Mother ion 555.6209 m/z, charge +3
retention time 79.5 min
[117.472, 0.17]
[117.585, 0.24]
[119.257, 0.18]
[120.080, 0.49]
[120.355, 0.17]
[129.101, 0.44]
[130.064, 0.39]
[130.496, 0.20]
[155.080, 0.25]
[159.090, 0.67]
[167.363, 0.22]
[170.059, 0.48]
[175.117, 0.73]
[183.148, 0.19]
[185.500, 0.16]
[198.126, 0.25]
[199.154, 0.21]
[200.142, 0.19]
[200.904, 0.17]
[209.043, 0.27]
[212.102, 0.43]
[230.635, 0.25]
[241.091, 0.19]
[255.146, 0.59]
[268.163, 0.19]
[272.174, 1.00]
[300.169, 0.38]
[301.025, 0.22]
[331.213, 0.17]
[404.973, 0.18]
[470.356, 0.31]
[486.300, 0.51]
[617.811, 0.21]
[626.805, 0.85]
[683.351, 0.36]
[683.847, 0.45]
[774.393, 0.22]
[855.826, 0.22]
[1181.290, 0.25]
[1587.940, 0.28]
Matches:
  WLLPNYGVFDERR (confidence 0.90)
Elemental formula: C78H113N21O20 | Monoisotopic mass: 1663.8471 Da | Precursor mass error: -3.7 ppm | Share of listed intensity explained: 40% | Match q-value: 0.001 | From protein: Glutamine-dependent NAD(+) synthetase (nadE, A0A0K2G9R3) | Position in protein: 128-140 | Species: Nitrospira moscoviensis
Ions assigned: imm F = 120.080, imm W = 159.090, y1 = 175.117, y3^2+ = 230.635, a2 = 272.174, b2 = 300.169, y10-18^2+ = 617.811, y10^2+ = 626.805, y11^2+ = 683.351, y11^2+ iso1 = 683.847

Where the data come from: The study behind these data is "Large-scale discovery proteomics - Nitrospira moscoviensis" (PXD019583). The sample under study is from Nitrospira moscoviensis. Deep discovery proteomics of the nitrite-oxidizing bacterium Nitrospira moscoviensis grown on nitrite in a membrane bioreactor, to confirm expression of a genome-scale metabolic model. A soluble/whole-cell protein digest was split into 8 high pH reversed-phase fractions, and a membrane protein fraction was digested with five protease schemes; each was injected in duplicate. Sample conditions: run type: fraction series; strain: M-1; genome: NZ_CP011801.1; material: cells; medium: NOB mineral salts medium with nitrite; setting: membrane bioreactor, steady state; extract: soluble protein fraction, high pH reversed-phase fractionated; fraction: high pH fraction 7. The proteins had been digested by trypsin. Spectra from Q Exactive.